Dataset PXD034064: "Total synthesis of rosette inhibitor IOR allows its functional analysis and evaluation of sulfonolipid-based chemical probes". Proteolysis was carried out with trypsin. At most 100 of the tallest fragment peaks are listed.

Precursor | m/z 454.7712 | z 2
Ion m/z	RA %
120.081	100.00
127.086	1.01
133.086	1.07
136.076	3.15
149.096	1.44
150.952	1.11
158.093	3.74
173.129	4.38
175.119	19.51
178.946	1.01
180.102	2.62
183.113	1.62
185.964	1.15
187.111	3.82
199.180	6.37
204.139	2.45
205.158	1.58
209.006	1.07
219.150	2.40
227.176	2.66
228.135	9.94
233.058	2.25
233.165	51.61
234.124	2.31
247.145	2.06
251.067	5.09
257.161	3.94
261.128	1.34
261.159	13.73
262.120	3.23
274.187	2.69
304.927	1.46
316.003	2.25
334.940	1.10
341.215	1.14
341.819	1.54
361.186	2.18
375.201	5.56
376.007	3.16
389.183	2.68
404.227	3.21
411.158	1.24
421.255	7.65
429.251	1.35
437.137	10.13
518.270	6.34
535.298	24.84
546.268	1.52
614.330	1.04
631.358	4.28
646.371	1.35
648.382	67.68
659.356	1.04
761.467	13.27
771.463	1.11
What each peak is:
| m/z | ion |
|---|---|
| 175.12 | y1 |
| 274.19 | y2 |
| 421.26 | y3 |
| 535.30 | y4 |
| 648.38 | y5 |
| 761.47 | y6 |
| 261.16 | b2 |
| 158.09 | y1-NH3 |
| 257.16 | y2-NH3 |
| 404.23 | y3-NH3 |
| 518.27 | y4-NH3 |
| 631.36 | y5-NH3 |
| 233.17 | a2 |
| 199.18 | LL-CO internal |
| 219.15 | FV-CO internal |
| 227.18 | LL internal |
| 228.14 | LN internal |
| 234.12 | NF-CO internal |
| 247.15 | FV internal |
| 262.12 | NF internal |
| 361.19 | NFV internal |
| 375.20 | LNF internal |
| 120.08 | imm. F |
Hits: {"FLLNFVR": "99%"}
Mods: none
Formula: C45H69N11O9
Theoretical neutral mass: 907.5280 Da
Error: -0.1 ppm
Protein's organism: Salpingoeca rosetta
Precursor neutral mass: 907.528 Da